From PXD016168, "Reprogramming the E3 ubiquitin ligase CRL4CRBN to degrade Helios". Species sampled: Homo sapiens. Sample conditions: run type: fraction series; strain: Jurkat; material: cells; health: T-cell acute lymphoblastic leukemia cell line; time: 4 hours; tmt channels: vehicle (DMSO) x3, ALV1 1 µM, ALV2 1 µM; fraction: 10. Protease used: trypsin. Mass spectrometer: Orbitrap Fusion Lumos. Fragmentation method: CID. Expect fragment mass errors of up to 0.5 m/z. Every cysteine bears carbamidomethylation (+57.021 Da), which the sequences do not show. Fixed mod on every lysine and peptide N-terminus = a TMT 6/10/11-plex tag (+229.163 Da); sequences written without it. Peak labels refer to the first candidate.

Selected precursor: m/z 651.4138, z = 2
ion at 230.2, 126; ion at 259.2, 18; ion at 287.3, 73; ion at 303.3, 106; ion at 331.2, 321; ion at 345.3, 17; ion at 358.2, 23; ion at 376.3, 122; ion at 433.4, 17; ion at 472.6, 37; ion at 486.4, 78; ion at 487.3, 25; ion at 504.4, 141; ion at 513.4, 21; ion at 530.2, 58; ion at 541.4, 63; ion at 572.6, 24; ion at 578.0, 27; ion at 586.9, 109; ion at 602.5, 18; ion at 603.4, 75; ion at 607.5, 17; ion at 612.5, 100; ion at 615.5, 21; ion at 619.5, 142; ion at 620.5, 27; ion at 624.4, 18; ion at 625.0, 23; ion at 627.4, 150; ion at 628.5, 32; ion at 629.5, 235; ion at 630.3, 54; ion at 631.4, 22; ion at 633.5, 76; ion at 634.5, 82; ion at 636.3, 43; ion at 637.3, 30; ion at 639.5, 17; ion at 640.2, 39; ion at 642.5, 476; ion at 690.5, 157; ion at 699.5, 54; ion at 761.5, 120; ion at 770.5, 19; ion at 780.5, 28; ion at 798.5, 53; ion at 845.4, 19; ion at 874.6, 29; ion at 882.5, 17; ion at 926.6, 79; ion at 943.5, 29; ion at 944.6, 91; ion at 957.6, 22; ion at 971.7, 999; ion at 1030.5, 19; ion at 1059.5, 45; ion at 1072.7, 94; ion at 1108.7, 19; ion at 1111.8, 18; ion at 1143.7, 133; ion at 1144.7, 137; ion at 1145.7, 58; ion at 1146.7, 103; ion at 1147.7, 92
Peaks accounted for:
a1	303.3
b1	331.2
y1	376.3
y2	504.4
a3	513.4
b3	541.4
y3	603.4
b4	612.5
precursor-H2O^2	642.5
y4	690.5
b5	699.5
y5	761.5
b6-H2O	780.5
b6	798.5
y6	874.6
b7	926.6
y7	971.7
Proposed sequence: TPLASVQK
Match confidence: very high
Precursor error: +0.8 ppm
Intensity explained: 53%
Bond coverage: 7 of 7
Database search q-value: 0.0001
Protein match: F-box only protein 5 (FBXO5, Q9UKT4)
Position in protein: 323-330
Protein's organism: Homo sapiens
Observed mass: 1300.813 Da
Residues whose order the peaks leave open: none